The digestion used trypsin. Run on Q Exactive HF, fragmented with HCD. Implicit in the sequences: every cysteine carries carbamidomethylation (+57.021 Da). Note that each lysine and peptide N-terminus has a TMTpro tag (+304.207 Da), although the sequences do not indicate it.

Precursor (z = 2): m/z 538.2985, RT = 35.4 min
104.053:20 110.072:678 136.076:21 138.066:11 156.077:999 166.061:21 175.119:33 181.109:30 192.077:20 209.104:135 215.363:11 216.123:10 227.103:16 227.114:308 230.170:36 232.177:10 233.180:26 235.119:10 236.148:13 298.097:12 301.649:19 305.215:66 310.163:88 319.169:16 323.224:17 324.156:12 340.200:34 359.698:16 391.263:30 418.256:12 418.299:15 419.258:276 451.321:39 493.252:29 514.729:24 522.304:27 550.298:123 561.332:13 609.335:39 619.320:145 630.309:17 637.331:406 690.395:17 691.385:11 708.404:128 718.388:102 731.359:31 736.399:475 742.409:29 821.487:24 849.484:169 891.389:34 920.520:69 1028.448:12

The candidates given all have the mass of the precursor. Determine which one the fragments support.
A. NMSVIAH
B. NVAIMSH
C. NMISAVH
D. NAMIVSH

Option: A; peptide: NMSVIAH.

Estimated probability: 99%
Interpreted peaks: 156.077 = y1, 227.114 = y2, 340.200 = y3, 419.258 = b1, 550.298 = b2, 637.331 = b3, 736.399 = b4, 849.484 = b5, 920.520 = b6, 138.066 = y1-H2O, 209.104 = y2-H2O, 619.320 = b3-H2O, 718.388 = b4-H2O, 391.263 = a1, 522.304 = a2, 609.335 = a3, 708.404 = a4, 821.487 = a5, 104.053 = imm(M), 110.072 = imm(H), 305.215 = tag ion